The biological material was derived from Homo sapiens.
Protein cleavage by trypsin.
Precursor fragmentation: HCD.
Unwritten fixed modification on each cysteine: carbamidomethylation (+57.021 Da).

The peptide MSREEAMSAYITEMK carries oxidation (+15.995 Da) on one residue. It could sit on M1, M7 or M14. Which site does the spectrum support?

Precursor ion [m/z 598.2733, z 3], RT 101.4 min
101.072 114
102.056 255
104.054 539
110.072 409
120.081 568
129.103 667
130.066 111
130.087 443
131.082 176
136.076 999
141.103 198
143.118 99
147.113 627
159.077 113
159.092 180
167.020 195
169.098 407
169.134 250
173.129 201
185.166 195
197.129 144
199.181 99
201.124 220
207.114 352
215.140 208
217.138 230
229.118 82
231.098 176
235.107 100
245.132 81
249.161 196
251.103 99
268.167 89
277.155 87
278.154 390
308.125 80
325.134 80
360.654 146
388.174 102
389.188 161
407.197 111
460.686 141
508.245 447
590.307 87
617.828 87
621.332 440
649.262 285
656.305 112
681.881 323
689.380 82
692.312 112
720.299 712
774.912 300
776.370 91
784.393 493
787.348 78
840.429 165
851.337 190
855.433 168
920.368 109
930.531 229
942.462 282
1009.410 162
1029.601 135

Take b6++ at 360.654, b5+ at 649.262 and b6+ at 720.299: this evidence fits M1 and not M7. ion(s): y4+ at 508.245, b6+ at 720.299 and y6+ at 784.393 | fits: M1 | does not fit: M14. The modification resides on M1; written in full, M(ox)SREEAMSAYITEMK.

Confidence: 0.99
Peak annotations: 147.113 (y1+), 278.154 (y2+), 407.197 (y3+), 508.245 (y4+), 621.332 (y5+), 784.393 (y6+), 855.433 (y7+), 942.462 (y8+), 649.262 (b5+), 325.134 (b5++), 720.299 (b6+), 360.654 (b6++), 851.337 (b7+), 1009.410 (b9+), 129.103 (y1-H2O+), 130.087 (y1-NH3+), 389.188 (y3-H2O+), 656.305 (b6-CH4SO+), 787.348 (b7-CH4SO+), 920.368 (b8-H2O+), 460.686 (b8-H2O++), 131.082 (internal-SA-CO), 159.077 (internal-SA), 197.129 (internal-IT-H2O), 207.114 (internal-AY-CO), 215.140 (internal-IT), 231.098 (internal-TE), 235.107 (internal-AY), 249.161 (internal-YI-CO), 277.155 (internal-YI), 102.056 (Imm-E), 104.054 (Imm-M), 136.076 (Imm-Y)